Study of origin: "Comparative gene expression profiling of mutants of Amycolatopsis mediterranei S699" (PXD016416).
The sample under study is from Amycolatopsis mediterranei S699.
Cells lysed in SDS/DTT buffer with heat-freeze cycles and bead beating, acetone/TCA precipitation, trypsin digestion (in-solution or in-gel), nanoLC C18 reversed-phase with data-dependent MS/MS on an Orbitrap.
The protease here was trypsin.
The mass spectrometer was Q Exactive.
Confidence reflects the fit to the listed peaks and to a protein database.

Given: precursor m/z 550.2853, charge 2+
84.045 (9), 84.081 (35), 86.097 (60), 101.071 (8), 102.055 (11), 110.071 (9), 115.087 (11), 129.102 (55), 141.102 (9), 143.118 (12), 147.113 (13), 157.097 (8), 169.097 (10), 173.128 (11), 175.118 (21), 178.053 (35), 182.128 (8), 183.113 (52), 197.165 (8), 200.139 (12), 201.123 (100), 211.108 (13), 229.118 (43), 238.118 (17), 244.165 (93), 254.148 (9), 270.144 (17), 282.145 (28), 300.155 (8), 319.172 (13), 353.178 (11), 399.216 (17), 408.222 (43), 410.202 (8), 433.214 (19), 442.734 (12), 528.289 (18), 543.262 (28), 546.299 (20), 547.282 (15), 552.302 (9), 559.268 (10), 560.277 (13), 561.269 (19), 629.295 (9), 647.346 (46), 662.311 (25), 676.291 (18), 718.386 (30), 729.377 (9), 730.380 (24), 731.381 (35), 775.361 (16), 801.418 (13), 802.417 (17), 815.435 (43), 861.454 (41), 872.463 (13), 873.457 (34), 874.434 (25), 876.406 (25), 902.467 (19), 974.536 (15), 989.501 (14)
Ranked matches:
1. EVAAGIEADPK: very strong
PTMs: none | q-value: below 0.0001 | Protein match: Ferritin-like domain-containing protein (RAM_05635, A0A9R0NS51) | Location: 126-136
Annotated peaks:
ion	m/z
y1	147.113
y2	244.165
y5	559.268
y7	729.377
b2	229.118
b3	300.155
y1-18	129.102
b2-18	211.108
b3-18	282.145
b4-18	353.178
b5-18	410.202
a1	102.055
a2	201.123
imm E-18	84.045
imm K-17	84.081
imm L/I	86.097